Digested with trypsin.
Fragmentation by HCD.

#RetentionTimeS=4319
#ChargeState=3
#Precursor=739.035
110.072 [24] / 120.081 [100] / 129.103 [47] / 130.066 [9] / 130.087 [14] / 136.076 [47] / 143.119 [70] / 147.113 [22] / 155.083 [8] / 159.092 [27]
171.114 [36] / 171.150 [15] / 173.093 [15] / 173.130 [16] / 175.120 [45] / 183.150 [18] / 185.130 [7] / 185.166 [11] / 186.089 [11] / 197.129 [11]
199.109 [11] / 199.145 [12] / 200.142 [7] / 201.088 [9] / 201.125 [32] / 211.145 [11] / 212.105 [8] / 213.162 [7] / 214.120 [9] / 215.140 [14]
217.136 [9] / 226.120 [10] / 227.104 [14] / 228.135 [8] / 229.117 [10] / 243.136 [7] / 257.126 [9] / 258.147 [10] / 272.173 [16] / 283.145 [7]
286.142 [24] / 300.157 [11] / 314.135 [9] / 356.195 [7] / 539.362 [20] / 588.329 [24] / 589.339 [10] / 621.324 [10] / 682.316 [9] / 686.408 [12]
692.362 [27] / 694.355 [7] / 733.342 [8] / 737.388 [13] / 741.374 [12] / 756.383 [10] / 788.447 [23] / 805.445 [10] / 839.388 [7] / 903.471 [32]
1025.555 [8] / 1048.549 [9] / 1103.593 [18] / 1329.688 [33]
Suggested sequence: VVYFVNSGTEANELAMLMAR - strong, 90%
Modifications: none | Bond coverage: 5 of 19 | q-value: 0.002 | Measured neutral mass: 2214.083 Da
Marked peaks: y1 175.120 | y5 621.324 | y6 692.362 | y7 805.445 | b2 199.145 | a2 171.150 | immonium F 120.081 | immonium Y 136.076